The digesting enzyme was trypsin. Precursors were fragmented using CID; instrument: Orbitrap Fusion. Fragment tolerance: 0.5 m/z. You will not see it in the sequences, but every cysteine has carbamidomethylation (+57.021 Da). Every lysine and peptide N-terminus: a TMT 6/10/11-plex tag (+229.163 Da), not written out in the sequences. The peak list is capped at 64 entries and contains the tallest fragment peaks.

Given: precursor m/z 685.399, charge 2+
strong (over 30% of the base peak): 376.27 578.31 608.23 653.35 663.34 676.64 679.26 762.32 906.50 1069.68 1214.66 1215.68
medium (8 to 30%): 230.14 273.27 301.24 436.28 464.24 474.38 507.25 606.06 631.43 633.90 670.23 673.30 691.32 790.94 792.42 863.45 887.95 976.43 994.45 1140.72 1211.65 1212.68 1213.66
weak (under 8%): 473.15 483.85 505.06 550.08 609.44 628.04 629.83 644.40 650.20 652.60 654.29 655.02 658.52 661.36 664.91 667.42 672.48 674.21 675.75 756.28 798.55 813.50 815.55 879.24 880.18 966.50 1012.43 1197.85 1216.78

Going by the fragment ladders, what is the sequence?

The precursor m/z of 685.399 at charge 2+ translates to a neutral mass of 1368.783 Da.

y series | from C-terminus | start H2O + H+ (19.018):
y1 376.27: +357.25 = K(+229.16)
y2 507.25: +130.98 = M
y3 608.23: +100.98 = T
y4 679.26: +71.03 = A
y5 792.42: +113.16 = L/I
y6 906.50: +114.08 = N
y7 1069.68: +163.18 = Y
The last y ion falls 300.11 short of MH+, which corresponds to A with the terminal +229.16

From the N-terminus, the b series, with one proton (1.007) as its origin:
b1 301.24: +300.23 = A with the terminal +229.16
b2 464.24: +163.00 = Y
b3 578.31: +114.07 = N
b4 691.32: +113.01 = L/I
b5 762.32: +71.00 = A
b6 863.45: +101.13 = T
b7 994.45: +131.00 = M
From the final b ion to the whole peptide (MH+ minus water): 357.33 = K(+229.16)

Peptide match AYNIATMK; calc. mass 1368.784 Da. These steps cannot tell L from I.

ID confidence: secure
Peak identities: 273.27 a1, 301.24 b1, 376.27 y1, 436.28 a2, 464.24 b2, 507.25 y2, 578.31 b3, 608.23 y3, 661.36 y4-H2O, 673.30 b4-H2O, 674.21 b4-H2O 13C, 676.64 p-H2O++, 679.26 y4, 691.32 b4, 762.32 b5, 792.42 y5, 863.45 b6, 906.50 y6, 966.50 a7, 976.43 b7-H2O, 994.45 b7, 1069.68 y7